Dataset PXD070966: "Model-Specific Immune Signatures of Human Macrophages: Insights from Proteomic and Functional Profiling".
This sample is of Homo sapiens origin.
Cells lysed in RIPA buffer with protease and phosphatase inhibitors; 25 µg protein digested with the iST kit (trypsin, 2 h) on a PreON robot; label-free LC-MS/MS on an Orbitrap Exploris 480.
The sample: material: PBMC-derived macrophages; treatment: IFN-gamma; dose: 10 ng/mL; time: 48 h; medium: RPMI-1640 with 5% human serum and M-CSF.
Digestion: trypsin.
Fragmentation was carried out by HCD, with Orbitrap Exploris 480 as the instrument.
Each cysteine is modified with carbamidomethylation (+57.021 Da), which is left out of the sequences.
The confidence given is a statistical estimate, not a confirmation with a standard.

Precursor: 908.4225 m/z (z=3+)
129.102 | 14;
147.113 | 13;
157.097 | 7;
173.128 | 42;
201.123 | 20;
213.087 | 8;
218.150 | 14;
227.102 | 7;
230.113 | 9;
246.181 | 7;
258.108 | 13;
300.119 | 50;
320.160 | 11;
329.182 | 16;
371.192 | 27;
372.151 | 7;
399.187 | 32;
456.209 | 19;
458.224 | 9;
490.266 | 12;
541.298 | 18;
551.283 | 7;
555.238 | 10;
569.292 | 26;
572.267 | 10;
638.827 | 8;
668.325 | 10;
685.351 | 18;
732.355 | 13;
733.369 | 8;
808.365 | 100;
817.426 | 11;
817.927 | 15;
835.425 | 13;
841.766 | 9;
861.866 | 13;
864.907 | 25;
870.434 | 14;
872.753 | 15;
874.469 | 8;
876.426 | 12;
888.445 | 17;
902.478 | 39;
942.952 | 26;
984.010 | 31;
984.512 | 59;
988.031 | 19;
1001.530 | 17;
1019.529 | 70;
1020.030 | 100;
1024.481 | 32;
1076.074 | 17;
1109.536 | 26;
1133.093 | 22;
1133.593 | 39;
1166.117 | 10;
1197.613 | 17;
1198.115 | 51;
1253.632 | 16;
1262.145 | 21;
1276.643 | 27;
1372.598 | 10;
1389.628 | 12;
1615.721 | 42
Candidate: SPDVGLYGVIP[Oxidation]ECGETYHSDLAEAK
Confidence: 30%
Could also be: SPDVGLYGVIPECGETYH[Oxidation]SDLAEAK (5%)
Ions assigned, taking the likeliest candidate: 300.119 (b3), 399.187 (b4), 371.192 (a4), 569.292 (b6), 201.123 (y2-NH3), 456.209 (b5), 541.298 (a6), 1001.530 (b10), 888.445 (b9), 329.182 (y3-H2O), 129.102 (y1-H2O), 870.434 (y8), 218.150 (y2), 861.866 (y15^2), 147.113 (y1), 732.355 (b7), 320.160 (int. YGV), 733.369 (y7), 551.283 (b6-H2O), 157.097 (a2)